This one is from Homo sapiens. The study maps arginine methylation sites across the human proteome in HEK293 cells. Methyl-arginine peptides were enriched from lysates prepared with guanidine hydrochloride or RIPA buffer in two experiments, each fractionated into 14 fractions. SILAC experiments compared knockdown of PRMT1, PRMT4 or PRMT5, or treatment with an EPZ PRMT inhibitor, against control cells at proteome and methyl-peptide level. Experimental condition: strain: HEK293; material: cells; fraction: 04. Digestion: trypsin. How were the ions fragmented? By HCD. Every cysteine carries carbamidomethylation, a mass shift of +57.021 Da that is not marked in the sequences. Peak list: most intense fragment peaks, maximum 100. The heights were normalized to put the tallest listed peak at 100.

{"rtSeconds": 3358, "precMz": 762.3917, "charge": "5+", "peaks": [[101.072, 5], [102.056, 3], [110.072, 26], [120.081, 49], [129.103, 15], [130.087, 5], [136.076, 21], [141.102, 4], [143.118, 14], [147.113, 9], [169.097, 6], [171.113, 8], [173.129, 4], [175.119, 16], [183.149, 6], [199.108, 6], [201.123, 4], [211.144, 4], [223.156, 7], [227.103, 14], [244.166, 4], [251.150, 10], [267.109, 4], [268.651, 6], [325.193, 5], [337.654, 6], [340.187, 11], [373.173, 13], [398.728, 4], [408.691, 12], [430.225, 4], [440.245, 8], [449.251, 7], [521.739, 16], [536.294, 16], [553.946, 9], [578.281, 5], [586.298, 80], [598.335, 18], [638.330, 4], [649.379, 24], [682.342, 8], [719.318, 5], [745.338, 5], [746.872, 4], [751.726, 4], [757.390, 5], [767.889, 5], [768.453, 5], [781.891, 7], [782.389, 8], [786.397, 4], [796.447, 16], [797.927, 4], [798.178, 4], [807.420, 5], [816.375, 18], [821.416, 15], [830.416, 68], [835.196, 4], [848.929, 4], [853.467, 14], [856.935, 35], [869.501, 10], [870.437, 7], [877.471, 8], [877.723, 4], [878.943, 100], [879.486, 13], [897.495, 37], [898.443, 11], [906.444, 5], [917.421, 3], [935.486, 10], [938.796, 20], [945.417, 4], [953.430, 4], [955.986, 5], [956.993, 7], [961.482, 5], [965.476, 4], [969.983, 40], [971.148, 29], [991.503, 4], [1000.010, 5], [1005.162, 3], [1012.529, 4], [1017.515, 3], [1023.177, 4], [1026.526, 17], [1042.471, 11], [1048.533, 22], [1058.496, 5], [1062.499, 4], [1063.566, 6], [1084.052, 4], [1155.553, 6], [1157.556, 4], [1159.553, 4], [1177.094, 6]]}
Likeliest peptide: RHLEIFTPPGGGGHGGAAPELPPAQPRPDAGGDFYLR
Estimated probability: 0.99
Chemical formula: C171H255N51O49
Theoretical neutral mass: 3806.9030 Da
Error: +5.0 ppm
Cleavages seen: 18 of 36
Protein match: Forkhead box protein K2 (FOXK2, Q01167)
Residues: 78-114
Organism: Homo sapiens
Peak assignments: y1 (175.119), y4 (598.335), y8 (898.443), y12++ (682.342), y14++ (781.891), y15++ (830.416), y15+++ (553.946), y16++ (878.943), y16+++ (586.298), y17++ (935.486), y18++ (1000.010), y19++ (1048.533), y20++ (1084.052), y28+++ (906.444), y29+++ (938.796), y30+++ (971.148), b4 (536.294), b4++ (268.651), b5 (649.379), b5++ (325.193), b6 (796.447), b6++ (398.728), b7 (897.495), b7++ (449.251), b15++ (757.390), b17++ (821.416), b18++ (856.935), b20++ (969.983), b21++ (1026.526), y16-NH3++ (870.437), b7-H2O (879.486), b7-H2O++ (440.245), b21-H2O++ (1017.515), a6 (768.453), a7 (869.501), internal AP-CO (141.102), internal AP (169.097), internal TP-CO (171.113), internal LP-CO (183.149), internal TP (199.108), internal LP (211.144), internal HL-CO (223.156), internal PE (227.103), internal HL (251.150), internal PEL (340.187), imm Q (101.072), imm E (102.056), imm H (110.072), imm F (120.081), imm Y (136.076), y14++ isotope (782.389)